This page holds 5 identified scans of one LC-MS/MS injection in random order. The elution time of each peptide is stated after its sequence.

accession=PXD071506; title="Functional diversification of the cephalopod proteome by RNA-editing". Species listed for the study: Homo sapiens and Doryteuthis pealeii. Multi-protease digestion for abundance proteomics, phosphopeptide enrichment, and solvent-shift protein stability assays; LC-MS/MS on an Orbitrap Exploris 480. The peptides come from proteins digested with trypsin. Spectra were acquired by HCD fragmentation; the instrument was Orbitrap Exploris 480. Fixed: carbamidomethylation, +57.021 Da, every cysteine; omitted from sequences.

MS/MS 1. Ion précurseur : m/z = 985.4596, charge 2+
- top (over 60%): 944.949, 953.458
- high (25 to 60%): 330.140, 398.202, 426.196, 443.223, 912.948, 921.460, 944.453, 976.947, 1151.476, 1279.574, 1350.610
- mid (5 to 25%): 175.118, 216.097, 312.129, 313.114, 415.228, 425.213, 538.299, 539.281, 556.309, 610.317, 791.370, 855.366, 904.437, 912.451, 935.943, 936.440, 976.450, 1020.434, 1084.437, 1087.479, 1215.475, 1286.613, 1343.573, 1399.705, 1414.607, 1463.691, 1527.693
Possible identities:
1) QSNILAKMNDEM(ox)EKM(ox)R [0.99]
Peak annotations: 175.12 y1, 216.10 b2, 312.13 b3-H2O, 313.11 b3-NH3, 330.14 b3, 415.23 a4, 425.21 b4-H2O, 426.20 b4-NH3, 443.22 b4, 538.30 b5-H2O, 539.28 b5-NH3, 556.31 b5, 610.32 b6-NH3, 791.37 y6-CH4SO, 855.37 y6, 953.46 prec-CH4SO 2+, 976.45 prec-H2O 2+, 976.95 prec-NH3 2+, 1020.43 y8-CH4SO, 1084.44 y8, 1151.48 y9-CH4SO, 1215.48 y9, 1279.57 y10-CH4SO, 1343.57 y10, 1350.61 y11-CH4SO, 1414.61 y11, 1463.69 y12-CH4SO, 1527.69 y12
RT: 44.1 min

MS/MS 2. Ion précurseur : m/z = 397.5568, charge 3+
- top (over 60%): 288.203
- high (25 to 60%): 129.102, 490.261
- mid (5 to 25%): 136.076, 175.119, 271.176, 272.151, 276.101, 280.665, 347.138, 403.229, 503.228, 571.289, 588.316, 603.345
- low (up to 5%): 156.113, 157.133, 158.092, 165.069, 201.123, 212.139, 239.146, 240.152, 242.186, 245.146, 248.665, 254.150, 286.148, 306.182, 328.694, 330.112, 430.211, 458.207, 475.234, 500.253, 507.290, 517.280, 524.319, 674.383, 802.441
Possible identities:
1) LKM(ox)QALSDLR [0.98]
Peak annotations: 158.09 y1-NH3, 175.12 y1, 201.12 internal LS, 242.19 b2, 271.18 y2-NH3, 276.10 internal M(ox)Q, 286.15 b5-NH3 2+, 288.20 y2, 347.14 internal M(ox)QA, 403.23 y3, 475.23 internal KM(ox)QA, 490.26 y4, 500.25 b4-NH3, 517.28 b4, 524.32 b5-CH4SO, 571.29 b5-NH3, 588.32 b5, 603.35 y5, 674.38 y6, 802.44 y7
RT: 38.9 min

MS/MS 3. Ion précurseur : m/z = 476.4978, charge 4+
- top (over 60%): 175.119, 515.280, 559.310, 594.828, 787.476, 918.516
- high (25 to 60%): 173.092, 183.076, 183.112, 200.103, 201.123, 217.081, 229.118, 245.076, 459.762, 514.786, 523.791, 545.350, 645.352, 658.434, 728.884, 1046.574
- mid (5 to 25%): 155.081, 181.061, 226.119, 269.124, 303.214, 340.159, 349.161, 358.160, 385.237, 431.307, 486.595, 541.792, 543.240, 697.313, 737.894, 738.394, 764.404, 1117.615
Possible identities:
1) LDEAGGATAAQMELNKKR [0.99]
Peak annotations: 155.08 internal AT-H2O, 173.09 internal AT, 175.12 y1, 200.10 internal AQ, 201.12 a2, 217.08 internal DE-CO, 229.12 b2, 245.08 internal DE, 303.21 y2, 358.16 b3, 385.24 y6-H2O 2+, 431.31 y3, 459.76 y7 2+, 514.79 y8-H2O 2+, 515.28 y8-NH3 2+, 523.79 y8 2+, 543.24 b6, 545.35 y4, 559.31 y9 2+, 594.83 y10 2+, 645.35 y11 2+, 658.43 y5, 697.31 b8-H2O, 728.88 y14-H2O 2+, 737.89 y14 2+, 738.39 y14 2+ iso1, 764.40 y15-H2O 2+, 787.48 y6, 918.52 y7, 1046.57 y8, 1117.62 y9
RT: 44.5 min

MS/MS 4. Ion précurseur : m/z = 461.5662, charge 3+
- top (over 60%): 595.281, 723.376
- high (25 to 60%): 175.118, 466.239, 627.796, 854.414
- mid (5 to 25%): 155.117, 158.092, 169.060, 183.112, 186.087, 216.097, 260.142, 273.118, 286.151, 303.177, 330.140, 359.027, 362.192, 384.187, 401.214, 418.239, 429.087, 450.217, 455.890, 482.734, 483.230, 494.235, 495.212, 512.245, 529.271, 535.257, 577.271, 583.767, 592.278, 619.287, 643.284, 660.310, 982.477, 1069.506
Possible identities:
1) KANSQMKEYQR [0.99]
Peak annotations: 158.09 y1-NH3, 175.12 y1, 183.11 b2-NH3, 186.09 internal AN, 216.10 internal SQ, 260.14 internal MK, 273.12 internal ANS, 286.15 y2-NH3, 303.18 y2, 330.14 internal NSQ, 362.19 y5 2+, 384.19 b4-NH3, 401.21 b4, 455.89 prec-NH3 3+, 466.24 y3, 482.73 y7-H2O 2+, 483.23 y7-NH3 2+, 512.25 b5-NH3, 529.27 b5, 535.26 y8 2+, 577.27 y4-H2O, 583.77 y9-NH3 2+, 592.28 y9 2+, 595.28 y4, 619.29 y10-NH3 2+, 627.80 y10 2+, 643.28 b6-NH3, 660.31 b6, 723.38 y5, 854.41 y6, 982.48 y7, 1069.51 y8
RT: 12.2 min

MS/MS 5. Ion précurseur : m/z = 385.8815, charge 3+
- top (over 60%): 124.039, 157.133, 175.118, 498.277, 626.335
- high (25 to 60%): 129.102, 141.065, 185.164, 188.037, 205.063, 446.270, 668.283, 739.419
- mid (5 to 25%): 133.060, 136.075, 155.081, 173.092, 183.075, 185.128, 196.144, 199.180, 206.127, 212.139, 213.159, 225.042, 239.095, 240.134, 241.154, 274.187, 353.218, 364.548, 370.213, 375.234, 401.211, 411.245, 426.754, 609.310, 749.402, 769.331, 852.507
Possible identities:
1) GM(ox)VLLQSHVR [0.99]
Peak annotations: 141.07 b2-CH4SO, 175.12 y1, 205.06 b2, 206.13 y3 2+, 240.13 b3-CH4SO, 274.19 y2, 353.22 b4-CH4SO, 364.55 prec-CH4SO 3+, 370.21 y6 2+, 411.25 y3, 426.75 y7 2+, 498.28 y4, 609.31 y5-NH3, 626.34 y5, 739.42 y6, 852.51 y7
RT: 34.1 min